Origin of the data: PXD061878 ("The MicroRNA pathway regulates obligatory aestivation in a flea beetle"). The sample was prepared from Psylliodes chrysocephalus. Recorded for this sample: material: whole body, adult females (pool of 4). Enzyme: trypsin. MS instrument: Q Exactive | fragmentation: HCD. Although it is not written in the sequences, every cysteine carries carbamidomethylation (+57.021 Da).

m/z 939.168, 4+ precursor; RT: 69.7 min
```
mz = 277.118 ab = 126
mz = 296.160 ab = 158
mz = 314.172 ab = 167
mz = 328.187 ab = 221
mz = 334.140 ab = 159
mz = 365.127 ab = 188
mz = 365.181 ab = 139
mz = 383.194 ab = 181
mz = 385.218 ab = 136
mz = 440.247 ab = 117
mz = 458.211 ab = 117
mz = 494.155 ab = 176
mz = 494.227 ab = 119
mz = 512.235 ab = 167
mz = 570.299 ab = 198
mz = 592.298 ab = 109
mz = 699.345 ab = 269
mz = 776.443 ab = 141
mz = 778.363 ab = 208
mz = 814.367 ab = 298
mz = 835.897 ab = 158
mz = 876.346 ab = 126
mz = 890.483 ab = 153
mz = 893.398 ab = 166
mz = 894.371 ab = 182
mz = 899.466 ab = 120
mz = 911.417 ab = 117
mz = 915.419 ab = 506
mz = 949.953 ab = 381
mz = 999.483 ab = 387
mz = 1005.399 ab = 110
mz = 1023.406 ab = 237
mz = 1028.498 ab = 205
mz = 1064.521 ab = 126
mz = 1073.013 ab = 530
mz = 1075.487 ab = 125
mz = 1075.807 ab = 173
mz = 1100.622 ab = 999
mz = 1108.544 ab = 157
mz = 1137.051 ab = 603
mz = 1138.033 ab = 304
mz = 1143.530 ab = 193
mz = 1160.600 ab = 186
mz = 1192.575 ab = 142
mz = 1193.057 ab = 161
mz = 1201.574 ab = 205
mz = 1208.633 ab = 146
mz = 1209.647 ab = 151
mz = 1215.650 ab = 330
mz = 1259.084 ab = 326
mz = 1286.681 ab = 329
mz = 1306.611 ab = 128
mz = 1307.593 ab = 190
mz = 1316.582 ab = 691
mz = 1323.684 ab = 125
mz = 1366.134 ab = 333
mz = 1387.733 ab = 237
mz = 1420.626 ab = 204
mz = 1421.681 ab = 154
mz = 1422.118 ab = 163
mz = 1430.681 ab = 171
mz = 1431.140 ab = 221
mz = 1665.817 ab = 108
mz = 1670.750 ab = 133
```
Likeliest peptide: ELASECGFEVDDEGAFVIDHLNYDITDEGQHTK 99%
Mods: only the fixed ones
Chemical formula: C161H237N41O61S
Matched intensity: 63%
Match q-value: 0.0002
From protein: Dolichyl-diphosphooligosaccharide--protein glycosyltransferase 48 kDa subunit (PSYICH_LOCUS12072, A0A9P0D243)
Position in protein: 114-146
Measured neutral mass: 3752.643 Da
Fragment assignments:
  385.218 y3
  570.299 y5
  699.345 y6
  814.367 y7
  915.419 y8
  458.211 y8²⁺
  1028.498 y9
  1143.530 y10
  1306.611 y11
  1420.626 y12
  1670.750 y14
  835.897 y14²⁺
  893.398 y15²⁺
  949.953 y16²⁺
  999.483 y17²⁺
  1073.013 y18²⁺
  1108.544 y19²⁺
  1137.051 y20²⁺
  1201.574 y21²⁺
  1259.084 y22²⁺
  1316.582 y23²⁺
  1366.134 y24²⁺
  1075.487 y28³⁺
  314.172 b3
  894.371 b8
  1023.406 b9
  1064.521 y18-NH3²⁺
  1192.575 y21-H2O²⁺
  1193.057 y21-NH3²⁺
  1307.593 y23-H2O²⁺
  1422.118 y25-NH3²⁺
  296.160 b3-H2O
  383.194 b4-H2O
  512.235 b5-H2O
  876.346 b8-H2O
  1005.399 b9-H2O
  277.118 internal FE
  334.140 internal GFE
  365.127 internal CGF
Likely also present: IVDYTADPINGFNALVR, charge 2, m/z 939.49; its peaks: b3 328.187, b5 592.298, y7 776.443, b7 778.363, y8 890.483, y10 1100.622, y11 1215.650, y12 1286.681, y13 1387.733, y15 1665.817